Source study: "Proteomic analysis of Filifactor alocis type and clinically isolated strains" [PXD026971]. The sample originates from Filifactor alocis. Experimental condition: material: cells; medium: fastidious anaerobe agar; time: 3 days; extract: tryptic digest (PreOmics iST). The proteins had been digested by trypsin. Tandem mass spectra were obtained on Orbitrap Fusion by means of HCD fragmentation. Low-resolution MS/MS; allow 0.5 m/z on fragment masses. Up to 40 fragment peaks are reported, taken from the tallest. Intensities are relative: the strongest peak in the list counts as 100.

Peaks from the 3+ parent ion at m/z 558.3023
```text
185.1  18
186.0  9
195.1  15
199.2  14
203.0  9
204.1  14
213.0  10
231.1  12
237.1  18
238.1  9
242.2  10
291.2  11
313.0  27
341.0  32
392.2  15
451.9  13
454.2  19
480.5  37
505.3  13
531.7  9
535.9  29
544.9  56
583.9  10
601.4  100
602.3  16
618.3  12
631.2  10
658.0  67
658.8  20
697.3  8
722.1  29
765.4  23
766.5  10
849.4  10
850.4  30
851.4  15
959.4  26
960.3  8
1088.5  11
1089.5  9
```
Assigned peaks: 204.1 y2 +GK; 291.2 y3 +S; 392.2 y4 +T; 505.3 y5 +L; 618.3 y6 +L; 765.4 y7 +F; 451.9 y8²⁺ +H; 959.4 y9 +G; 480.5 y9²⁺; 1088.5 y10 +E; 544.9 y10²⁺; 601.4 y11²⁺ +L; 658.0 y12²⁺ +L; 722.1 y14²⁺ +GA; 231.1 b2 +ET; 535.9 y10-H2O²⁺; 213.0 b2-H2O; 341.0 b4-H2O; 454.2 b5-H2O; 203.0 a2; 766.5 y7 iso1; 960.3 y9 iso1; 1089.5 y10 iso1
First choice: ETGALLEGHFLLTSGK, 0.99
PTMs: none; Molecular formula: C75H121N19O24; Precursor mass error: +1.1 ppm; Explained intensity: 70%; Backbone bonds with an ion: 12 of 15; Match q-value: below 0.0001